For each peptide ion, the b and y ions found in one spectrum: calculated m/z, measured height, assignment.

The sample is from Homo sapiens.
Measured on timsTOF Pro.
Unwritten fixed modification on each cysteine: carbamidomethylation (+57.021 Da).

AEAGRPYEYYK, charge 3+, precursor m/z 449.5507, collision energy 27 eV
	310.176 <524> = y2
	473.239 <798> = y3
	538.264 <902> = y8^2+
	573.783 <781> = y9^2+
	602.282 <741> = y4
	638.304 <999> = y10^2+
	862.398 <572> = y6
	874.405 <459> = b8
	1018.499 <644> = y7

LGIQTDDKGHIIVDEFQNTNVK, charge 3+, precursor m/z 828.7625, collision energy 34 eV
	246.181 <551> = y2
	284.197 <637> = b3
	360.224 <525> = y3
	412.255 <607> = b4
	425.725 <263> = y7^2+
	461.272 <374> = y4
	513.303 <666> = b5
	533.270 <977> = b10^2+
	575.315 <278> = y5
	589.812 <611> = b11^2+
	597.293 <303> = y10^2+
	628.330 <144> = b6
	646.354 <744> = b12^2+
	653.836 <389> = y11^2+
	695.888 <477> = b13^2+
	703.373 <318> = y6
	710.378 <418> = y12^2+
	743.357 <178> = b7
	753.402 <429> = b14^2+
	778.907 <403> = y13^2+
	817.923 <196> = b15^2+
	850.442 <596> = y7
	871.452 <418> = b8
	871.465 <152> = y15^2+
	891.457 <244> = b16^2+
	928.473 <237> = b9
	928.979 <522> = y16^2+
	955.486 <255> = b17^2+
	979.484 <303> = y8
	986.492 <303> = y17^2+
	1012.508 <407> = b18^2+
	1037.016 <333> = y18^2+
	1063.032 <385> = b19^2+
	1065.532 <363> = b10
	1094.511 <999> = y9
	1101.045 <588> = y19^2+
	1120.053 <185> = b20^2+
	1157.587 <229> = y20^2+
	1169.587 <363> = b21^2+
	1178.616 <255> = b11
	1186.098 <289> = y21^2+
	1193.580 <681> = y10
	1306.664 <248> = y11
	1419.748 <92> = y12

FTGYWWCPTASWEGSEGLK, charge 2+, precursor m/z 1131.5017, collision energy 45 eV
	446.261 <526> = y4
	469.208 <999> = b4
	533.293 <513> = y5
	590.314 <355> = y6
	655.287 <289> = b5
	719.357 <355> = y7
	841.367 <697> = b6
	905.436 <677> = y8
	992.468 <401> = y9
	1001.397 <513> = b7
	1063.505 <355> = y10
	1261.606 <473> = y12
	1270.535 <184> = b10
	1421.637 <467> = y13

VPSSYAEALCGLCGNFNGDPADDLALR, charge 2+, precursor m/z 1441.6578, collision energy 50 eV
	284.160 <468> = b3
	359.240 <538> = y3
	472.324 <282> = y4
	587.351 <999> = y5
	605.293 <391> = b6
	702.378 <608> = y6
	734.336 <179> = b7
	773.415 <468> = y7
	805.373 <640> = b8
	870.468 <365> = y8
	918.457 <500> = b9
	1042.516 <346> = y10
	1248.593 <307> = b12
	1465.645 <179> = b14
	1634.723 <58> = y15

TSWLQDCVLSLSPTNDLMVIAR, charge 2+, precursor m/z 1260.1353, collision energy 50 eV
	246.156 <972> = y2
	359.240 <605> = y3
	458.309 <742> = y4
	488.250 <742> = b4
	589.349 <770> = y5
	616.309 <504> = b5
	702.433 <385> = y6
	731.336 <724> = b6
	817.460 <486> = y7
	990.435 <578> = b8
	1103.519 <788> = b9
	1129.603 <999> = y10
	1216.635 <293> = y11
	1303.635 <183> = b11
	1329.719 <266> = y12
	1390.667 <220> = b12
	1416.752 <532> = y13

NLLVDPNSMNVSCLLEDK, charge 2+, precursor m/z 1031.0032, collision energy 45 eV
	228.134 <587> = b2
	341.218 <622> = b3
	504.266 <754> = y4
	555.314 <535> = b5
	617.350 <833> = y5
	766.409 <561> = b7
	777.381 <491> = y6
	853.441 <579> = b8
	864.413 <999> = y7
	963.482 <386> = y8
	984.482 <447> = b9
	1506.693 <447> = y13

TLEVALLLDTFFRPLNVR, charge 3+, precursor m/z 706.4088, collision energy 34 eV
	344.182 <642> = b3
	575.330 <999> = y9^2+
	598.367 <376> = y5
	627.371 <240> = b6
	632.844 <636> = y10^2+
	689.385 <506> = y11^2+
	802.470 <759> = y13^2+
	837.988 <629> = y14^2+
	887.522 <843> = y15^2+
	952.044 <519> = y16^2+